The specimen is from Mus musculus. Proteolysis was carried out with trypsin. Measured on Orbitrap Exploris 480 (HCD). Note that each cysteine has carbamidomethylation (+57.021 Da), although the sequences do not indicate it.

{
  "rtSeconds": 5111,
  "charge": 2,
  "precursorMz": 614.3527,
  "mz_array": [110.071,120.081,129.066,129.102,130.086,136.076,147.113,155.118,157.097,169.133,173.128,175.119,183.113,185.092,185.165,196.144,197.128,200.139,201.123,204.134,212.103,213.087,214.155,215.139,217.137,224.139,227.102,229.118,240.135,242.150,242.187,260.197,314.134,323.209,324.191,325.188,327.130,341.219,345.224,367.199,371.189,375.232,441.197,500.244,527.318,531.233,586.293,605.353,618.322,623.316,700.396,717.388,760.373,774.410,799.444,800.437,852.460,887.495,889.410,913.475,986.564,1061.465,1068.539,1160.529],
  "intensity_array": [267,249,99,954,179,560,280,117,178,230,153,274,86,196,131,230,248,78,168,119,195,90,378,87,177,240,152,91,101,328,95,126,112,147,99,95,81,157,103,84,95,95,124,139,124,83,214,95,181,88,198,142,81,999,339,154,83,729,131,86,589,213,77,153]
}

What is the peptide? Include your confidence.
QLVIGVNEVTR, near certain, 99%

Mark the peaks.
774.410 y7 | 887.495 y8 | 986.564 y9 | 214.155 a2 | 242.150 b2 | 175.119 y1 | 224.139 b2-H2O | 618.322 y5 | 341.219 b3 | 323.209 b3-H2O | 717.388 y6 | 324.191 b3-NH3 | 375.232 y3 | 605.353 precursor-H2O 2+

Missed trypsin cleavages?
Count: 0.